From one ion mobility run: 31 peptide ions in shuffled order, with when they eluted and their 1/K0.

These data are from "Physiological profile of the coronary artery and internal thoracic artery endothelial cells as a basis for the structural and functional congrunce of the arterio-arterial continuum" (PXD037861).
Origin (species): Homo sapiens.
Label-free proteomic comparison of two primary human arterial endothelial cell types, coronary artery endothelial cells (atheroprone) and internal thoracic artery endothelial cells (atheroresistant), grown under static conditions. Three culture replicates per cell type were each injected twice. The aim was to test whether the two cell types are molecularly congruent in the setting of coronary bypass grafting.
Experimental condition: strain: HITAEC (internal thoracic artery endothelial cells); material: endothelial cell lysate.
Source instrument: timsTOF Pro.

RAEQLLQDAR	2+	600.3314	11.6	0.964
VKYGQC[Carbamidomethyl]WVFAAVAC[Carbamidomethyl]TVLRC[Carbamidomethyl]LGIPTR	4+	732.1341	47.0	0.955
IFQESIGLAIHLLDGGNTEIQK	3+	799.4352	41.5	1.058
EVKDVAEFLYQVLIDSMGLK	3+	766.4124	47.6	1.044
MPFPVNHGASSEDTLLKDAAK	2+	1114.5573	23.6	1.258
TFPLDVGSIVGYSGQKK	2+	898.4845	31.7	1.240
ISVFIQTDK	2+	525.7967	20.9	0.866
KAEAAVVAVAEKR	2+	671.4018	11.0	1.047
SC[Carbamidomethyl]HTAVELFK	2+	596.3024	16.6	0.945
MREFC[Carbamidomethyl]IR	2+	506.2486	14.5	0.874
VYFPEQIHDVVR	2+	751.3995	25.1	1.072
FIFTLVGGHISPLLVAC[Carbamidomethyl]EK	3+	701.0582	39.8	1.023
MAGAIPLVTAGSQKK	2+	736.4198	19.1	1.102
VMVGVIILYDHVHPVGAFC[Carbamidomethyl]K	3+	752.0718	36.0	1.005
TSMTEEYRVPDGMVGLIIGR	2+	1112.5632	36.2	1.265
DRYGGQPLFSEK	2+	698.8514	16.6	0.990
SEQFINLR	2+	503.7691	20.6	0.857
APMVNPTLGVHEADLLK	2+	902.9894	27.6	1.155
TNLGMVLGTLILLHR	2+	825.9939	45.6	1.176
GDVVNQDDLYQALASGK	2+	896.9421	29.4	1.131
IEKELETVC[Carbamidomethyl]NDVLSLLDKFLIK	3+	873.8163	47.2	1.095
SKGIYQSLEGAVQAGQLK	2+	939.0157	27.1	1.143
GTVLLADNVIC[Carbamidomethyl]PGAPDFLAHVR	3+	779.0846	36.9	1.052
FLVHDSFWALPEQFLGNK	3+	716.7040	41.9	0.897
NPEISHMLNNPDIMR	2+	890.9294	25.0	1.140
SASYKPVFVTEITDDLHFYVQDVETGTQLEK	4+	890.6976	44.2	1.123
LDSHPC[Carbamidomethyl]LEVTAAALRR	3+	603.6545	21.2	0.935
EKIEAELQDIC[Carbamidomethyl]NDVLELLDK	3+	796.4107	47.0	0.954
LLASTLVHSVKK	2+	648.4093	16.3	1.036
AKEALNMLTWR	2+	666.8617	25.1	0.988
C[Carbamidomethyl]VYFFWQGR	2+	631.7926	33.0	0.926